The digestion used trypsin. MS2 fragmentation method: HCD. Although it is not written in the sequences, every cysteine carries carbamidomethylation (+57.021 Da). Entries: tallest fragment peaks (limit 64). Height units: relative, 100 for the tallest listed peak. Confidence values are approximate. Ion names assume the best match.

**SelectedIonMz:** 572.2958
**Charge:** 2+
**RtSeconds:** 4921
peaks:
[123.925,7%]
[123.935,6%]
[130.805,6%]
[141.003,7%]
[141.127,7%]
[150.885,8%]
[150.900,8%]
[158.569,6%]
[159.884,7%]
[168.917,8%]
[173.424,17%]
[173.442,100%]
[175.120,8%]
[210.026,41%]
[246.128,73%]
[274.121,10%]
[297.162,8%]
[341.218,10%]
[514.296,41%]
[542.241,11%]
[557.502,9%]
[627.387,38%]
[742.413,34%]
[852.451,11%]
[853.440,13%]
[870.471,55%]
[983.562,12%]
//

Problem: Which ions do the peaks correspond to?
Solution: 175.120 [y1] | 514.296 [y4] | 627.387 [y5] | 742.413 [y6] | 870.471 [y7] | 983.562 [y8] | 274.121 [b2] | 852.451 [y7-H2O] | 853.440 [y7-NH3] | 246.128 [a2]

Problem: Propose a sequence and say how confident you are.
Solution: {"CLQDLPLER": "99%"}